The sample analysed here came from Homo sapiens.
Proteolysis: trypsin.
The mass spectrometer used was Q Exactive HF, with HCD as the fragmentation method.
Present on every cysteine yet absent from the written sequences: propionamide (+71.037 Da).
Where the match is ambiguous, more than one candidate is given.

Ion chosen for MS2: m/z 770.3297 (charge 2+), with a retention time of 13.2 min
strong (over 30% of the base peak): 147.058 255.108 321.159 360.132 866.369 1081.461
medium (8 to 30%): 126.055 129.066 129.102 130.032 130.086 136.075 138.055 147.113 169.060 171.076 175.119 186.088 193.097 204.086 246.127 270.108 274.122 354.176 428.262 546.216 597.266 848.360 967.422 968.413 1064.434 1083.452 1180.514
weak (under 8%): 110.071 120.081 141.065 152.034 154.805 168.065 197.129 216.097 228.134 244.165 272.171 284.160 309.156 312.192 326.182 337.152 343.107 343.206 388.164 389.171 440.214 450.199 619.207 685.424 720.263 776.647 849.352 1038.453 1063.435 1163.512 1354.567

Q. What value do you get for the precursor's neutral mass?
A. 1538.645 Da, calculated as (m/z − 1.00728) × 2.

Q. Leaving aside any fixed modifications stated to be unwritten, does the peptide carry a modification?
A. Negative.

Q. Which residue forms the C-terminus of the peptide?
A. Lysine, symbol K.

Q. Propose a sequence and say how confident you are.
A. GQCVNTPGDFECK (almost certain)

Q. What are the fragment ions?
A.
- y1, 147.113
- y2, 321.159
- y3, 450.199
- y4, 597.266
- y7, 866.369
- y8, 967.422
- y9, 1081.461
- y10, 1180.514
- y11, 1354.567
- b2, 186.088
- b3, 360.132
- y1-H2O, 129.102
- y1-NH3, 130.086
- y7-H2O, 848.360
- y7-NH3, 849.352
- y9-H2O, 1063.435
- y9-NH3, 1064.434
- y10-NH3, 1163.512
- b2-NH3, 169.060
- b3-NH3, 343.107
- int. NT, 216.097
- int. CV-CO, 246.127
- int. PGD, 270.108
- int. CV, 274.122
- int. CVN, 388.164
- int. PGDFE, 546.216
- int. PGDFEC, 720.263
- immonium F, 120.081

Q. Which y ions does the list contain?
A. y1, y2, y3, y4, y7, y8, y9, y10 and y11.

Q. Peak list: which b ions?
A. b2 and b3.

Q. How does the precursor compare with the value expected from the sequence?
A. Compared with the calculated m/z (770.3320), the error amounts to -2.9 ppm.

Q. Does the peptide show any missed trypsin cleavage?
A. There are none.